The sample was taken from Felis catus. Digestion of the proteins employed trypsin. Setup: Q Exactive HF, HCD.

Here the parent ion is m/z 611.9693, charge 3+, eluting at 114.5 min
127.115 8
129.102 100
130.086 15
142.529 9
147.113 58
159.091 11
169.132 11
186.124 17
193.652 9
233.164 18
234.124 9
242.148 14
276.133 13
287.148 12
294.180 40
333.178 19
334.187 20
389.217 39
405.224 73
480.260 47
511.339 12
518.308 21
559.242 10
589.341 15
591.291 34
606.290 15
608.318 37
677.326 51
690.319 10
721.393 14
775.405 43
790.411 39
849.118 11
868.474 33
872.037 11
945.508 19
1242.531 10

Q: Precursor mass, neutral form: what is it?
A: Multiplying (m/z − 1.00728) by 3 gives a neutral mass of 1832.886 Da.

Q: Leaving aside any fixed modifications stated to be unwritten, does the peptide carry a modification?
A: No, none.

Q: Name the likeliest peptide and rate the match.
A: GKFQDNFEFIQWFK [0.99]

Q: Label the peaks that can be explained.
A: 129.102 = y1-H2O, 147.113 = y1, 480.260 = y3, 294.180 = y2, 389.217 = FIQ internal, 608.318 = y4, 591.291 = y4-NH3, 868.474 = y6, 186.124 = b2, 130.086 = y1-NH3, 606.290 = precursor-NH3³⁺, 159.091 = immonium W, 690.319 = b6

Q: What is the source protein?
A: Calponin-homology (CH) domain-containing protein (MAPRE3, A0ABI7XG98), residues 99 to 112.